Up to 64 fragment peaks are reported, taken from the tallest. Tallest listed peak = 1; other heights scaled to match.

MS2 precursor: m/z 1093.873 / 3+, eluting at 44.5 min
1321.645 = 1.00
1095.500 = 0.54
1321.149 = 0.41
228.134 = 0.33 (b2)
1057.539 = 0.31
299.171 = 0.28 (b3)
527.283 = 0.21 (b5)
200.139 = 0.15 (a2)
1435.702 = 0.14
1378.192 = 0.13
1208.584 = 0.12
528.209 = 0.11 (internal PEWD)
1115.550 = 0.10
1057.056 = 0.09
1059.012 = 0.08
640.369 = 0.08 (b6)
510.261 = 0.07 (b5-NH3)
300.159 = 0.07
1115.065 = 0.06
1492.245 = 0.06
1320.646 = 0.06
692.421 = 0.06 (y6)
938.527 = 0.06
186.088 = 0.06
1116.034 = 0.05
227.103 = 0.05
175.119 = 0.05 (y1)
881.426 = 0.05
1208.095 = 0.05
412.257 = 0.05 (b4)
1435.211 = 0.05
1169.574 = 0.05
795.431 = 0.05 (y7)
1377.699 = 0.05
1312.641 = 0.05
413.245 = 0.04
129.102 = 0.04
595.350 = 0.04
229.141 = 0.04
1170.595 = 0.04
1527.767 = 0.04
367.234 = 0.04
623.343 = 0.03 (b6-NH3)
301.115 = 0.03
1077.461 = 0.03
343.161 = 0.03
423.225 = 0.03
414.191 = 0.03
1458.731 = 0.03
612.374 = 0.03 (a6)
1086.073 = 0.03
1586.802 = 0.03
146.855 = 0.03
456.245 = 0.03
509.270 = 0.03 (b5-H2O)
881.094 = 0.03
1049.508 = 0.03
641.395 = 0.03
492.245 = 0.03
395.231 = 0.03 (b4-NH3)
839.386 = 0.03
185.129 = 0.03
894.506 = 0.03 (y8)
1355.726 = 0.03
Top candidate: NLALDLPEWDPTLCIQCGKCTAVCPHAVIR
ID confidence: 0.90
Alternative assignments: nothing close
Modifications: none
Formula: C143H231N39O41S4
Calculated monoisotopic mass: 3278.6073 Da
Share of listed intensity explained: 26%
Backbone bonds with an ion: 9 of 29
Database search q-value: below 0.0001
Protein: Pyruvate flavodoxin/ferredoxin oxidoreductase domain protein (Amuc_0799, B2UQ98)
Location: 689-718
Stretches of unproven order: N1-L2, P7-A22, P25-I29

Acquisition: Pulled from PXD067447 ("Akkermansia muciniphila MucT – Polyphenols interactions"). Origin (species): Akkermansia muciniphila ATCC BAA-835. Sample conditions: strain: MucT (ATCC BAA-835); material: cells; medium: basal medium; treatment: vehicle control; time: 21 h. Proteins were cut into peptides with trypsin. Spectra were recorded on Orbitrap Exploris 480 using HCD fragmentation.